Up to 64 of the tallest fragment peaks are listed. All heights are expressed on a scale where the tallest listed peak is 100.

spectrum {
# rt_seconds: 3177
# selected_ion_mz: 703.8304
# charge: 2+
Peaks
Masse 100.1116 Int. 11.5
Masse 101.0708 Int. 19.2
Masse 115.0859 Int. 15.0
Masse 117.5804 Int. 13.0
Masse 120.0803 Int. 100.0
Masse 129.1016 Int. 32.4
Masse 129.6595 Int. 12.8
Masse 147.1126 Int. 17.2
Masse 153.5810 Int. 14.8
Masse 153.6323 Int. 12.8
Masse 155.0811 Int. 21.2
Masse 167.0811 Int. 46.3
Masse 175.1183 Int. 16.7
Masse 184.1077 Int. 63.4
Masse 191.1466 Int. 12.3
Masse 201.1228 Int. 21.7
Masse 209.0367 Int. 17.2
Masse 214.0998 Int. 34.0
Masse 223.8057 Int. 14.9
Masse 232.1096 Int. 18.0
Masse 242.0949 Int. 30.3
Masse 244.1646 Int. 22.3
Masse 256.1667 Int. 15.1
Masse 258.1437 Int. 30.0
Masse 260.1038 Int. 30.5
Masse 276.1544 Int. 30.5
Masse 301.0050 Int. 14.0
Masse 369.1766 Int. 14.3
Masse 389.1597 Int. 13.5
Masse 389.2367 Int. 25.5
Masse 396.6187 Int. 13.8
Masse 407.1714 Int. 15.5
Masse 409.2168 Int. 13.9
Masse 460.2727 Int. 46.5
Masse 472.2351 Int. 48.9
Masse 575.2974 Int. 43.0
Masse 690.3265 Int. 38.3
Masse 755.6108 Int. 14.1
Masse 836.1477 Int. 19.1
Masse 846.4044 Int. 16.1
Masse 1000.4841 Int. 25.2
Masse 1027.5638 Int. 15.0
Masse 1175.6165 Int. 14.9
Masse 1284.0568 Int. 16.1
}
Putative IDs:
  QMFGPGVDN[Deamidated]AIEK | 0.99
Mods: deamidation on N9 | Calculated mass: 1405.6548 Da | Matched intensity: 57% | Bonds covered: 10 of 12 | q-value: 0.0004 | Observed mass: 1405.646 Da | Residues the ladder does not order: Q1-M2, G6-V7
Ions assigned: 101.0708 is a1, 120.0803 is Imm-F, 129.1016 is y1-H2O, 147.1126 is y1, 155.0811 is int GP, 232.1096 is a2, 242.0949 is b2-H2O, 258.1437 is y2-H2O, 260.1038 is b2, 276.1544 is y2, 369.1766 is int PGVD, 389.1597 is b3-H2O, 389.2367 is y3, 407.1714 is b3, 460.2727 is y4, 472.2351 is y9^2, 575.2974 is y5, 690.3265 is y6, 846.4044 is y8, 1000.4841 is y10

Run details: The origin of the sample is Nitrospira moscoviensis. Conditions of this sample: run type: fraction series; strain: M-1; genome: NZ_CP011801.1; material: cells; medium: NOB mineral salts medium with nitrite; setting: membrane bioreactor, steady state; extract: soluble protein fraction, high pH reversed-phase fractionated; fraction: high pH fraction 2. Proteolysis: trypsin. MS used: Q Exactive.